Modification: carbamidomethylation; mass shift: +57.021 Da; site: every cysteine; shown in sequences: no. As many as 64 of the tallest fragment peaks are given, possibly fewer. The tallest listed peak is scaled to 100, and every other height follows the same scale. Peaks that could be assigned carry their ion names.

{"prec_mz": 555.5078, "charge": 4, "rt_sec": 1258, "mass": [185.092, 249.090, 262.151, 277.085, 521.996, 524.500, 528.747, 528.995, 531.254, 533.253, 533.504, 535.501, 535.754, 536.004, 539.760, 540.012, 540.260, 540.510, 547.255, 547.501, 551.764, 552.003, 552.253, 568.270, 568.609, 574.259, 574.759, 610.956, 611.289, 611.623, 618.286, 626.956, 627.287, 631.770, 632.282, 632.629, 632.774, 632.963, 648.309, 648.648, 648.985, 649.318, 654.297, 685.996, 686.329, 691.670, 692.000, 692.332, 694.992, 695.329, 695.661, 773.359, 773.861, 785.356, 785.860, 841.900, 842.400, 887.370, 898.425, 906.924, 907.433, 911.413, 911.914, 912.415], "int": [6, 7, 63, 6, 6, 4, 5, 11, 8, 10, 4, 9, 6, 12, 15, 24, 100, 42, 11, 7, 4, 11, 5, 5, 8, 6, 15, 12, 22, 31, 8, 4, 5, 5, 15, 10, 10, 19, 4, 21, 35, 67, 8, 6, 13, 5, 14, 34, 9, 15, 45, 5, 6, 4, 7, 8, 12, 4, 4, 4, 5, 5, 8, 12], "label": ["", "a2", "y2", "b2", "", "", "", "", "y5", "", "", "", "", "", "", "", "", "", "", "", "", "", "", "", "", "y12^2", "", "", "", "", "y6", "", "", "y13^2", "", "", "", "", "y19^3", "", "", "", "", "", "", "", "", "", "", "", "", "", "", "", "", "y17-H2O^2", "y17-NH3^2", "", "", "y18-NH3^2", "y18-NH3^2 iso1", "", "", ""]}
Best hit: M[Oxidation]ELERPGKDGGSRGDSPGDSR
Match confidence: 90%
Modifications: oxidation on M1
Molecular formula: C86H143N31O36S
Precursor error: -0.5 ppm
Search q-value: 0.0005
Order taken from the database: M1-E2, L3-K8, G10-D15, P17-D19, S20-R21

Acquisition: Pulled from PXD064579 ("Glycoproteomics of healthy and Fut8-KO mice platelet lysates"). Organism of origin: Mus musculus. The sample: material: platelet lysate; extract: HILIC glycopeptide enrichment of tryptic peptides. The protease here was trypsin. Instrument: Orbitrap Exploris 480 (fragmentation by HCD).